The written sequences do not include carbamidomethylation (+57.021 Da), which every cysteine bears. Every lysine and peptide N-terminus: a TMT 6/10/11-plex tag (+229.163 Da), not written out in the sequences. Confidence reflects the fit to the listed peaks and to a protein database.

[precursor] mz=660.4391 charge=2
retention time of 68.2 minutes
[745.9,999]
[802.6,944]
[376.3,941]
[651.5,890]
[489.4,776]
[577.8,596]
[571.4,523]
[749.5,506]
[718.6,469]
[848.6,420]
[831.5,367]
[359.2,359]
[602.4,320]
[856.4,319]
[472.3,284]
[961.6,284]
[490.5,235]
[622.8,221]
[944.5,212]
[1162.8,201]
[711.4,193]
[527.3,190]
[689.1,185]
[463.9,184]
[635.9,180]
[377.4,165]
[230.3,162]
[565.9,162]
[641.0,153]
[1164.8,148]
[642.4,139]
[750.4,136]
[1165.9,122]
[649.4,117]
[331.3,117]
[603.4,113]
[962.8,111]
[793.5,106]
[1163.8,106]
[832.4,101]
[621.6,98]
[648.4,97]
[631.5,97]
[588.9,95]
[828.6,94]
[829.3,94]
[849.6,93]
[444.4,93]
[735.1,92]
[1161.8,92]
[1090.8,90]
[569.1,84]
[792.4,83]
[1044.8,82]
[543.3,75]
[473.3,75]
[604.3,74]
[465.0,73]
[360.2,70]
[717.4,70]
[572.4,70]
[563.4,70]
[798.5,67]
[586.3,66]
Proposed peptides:
1. EIVFLIK - high
Modified residues: only the fixed ones; Formula: C59[13C]8H112N10[15N]2O14; Monoisotopic mass: 1318.8630 Da; Precursor error: +0.5 ppm; Explained intensity: 50%; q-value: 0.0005; Protein's organism: Homo sapiens; Order not shown by the fragments: none
Annotated peaks:
[745.9,999] unassigned
[802.6,944] unassigned
[376.3,941] y1+
[651.5,890] prec-H2O++
[489.4,776] y2+
[577.8,596] unassigned
[571.4,523] b3+
[749.5,506] y4+
[718.6,469] unassigned
[848.6,420] y5+
[831.5,367] b5+
[359.2,359] b1+
[602.4,320] y3+
[856.4,319] unassigned
[472.3,284] b2+
[961.6,284] y6+
[490.5,235] y2+ isotope
[622.8,221] unassigned
[944.5,212] b6+
[1162.8,201] unassigned
[711.4,193] unassigned
[527.3,190] unassigned
[689.1,185] unassigned
[463.9,184] unassigned
[635.9,180] unassigned
[377.4,165] y1+ isotope
[230.3,162] unassigned
[565.9,162] unassigned
[641.0,153] unassigned
[1164.8,148] unassigned
[642.4,139] unassigned
[750.4,136] y4+ isotope
[1165.9,122] unassigned
[649.4,117] unassigned
[331.3,117] a1+
[603.4,113] y3+ isotope
[962.8,111] y6+ isotope
[793.5,106] unassigned
[1163.8,106] unassigned
[832.4,101] b5+ isotope
[621.6,98] unassigned
[648.4,97] unassigned
[631.5,97] unassigned
[588.9,95] unassigned
[828.6,94] unassigned
[829.3,94] unassigned
[849.6,93] y5+ isotope
[444.4,93] a2+
[735.1,92] unassigned
[1161.8,92] unassigned
[1090.8,90] unassigned
[569.1,84] unassigned
[792.4,83] unassigned
[1044.8,82] unassigned
[543.3,75] a3+
[473.3,75] b2+ isotope
[604.3,74] unassigned
[465.0,73] unassigned
[360.2,70] b1+ isotope
[717.4,70] unassigned
[572.4,70] b3+ isotope
[563.4,70] unassigned
[798.5,67] unassigned
[586.3,66] unassigned

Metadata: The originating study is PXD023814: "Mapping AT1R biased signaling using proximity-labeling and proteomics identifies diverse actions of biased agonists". The sample material stems from Homo sapiens. Recorded for this sample: material: cells (streptavidin-enriched proximity-labeled proteins); genotype: doxycycline-inducible AT1R-APEX overexpression; extract: biotin-streptavidin enrichment; method: TMT multiplexed labeling, Orbitrap. The proteins underwent trypsin digestion. Fragmentation | CID. The fragment scans are low resolution (about ±0.5 m/z).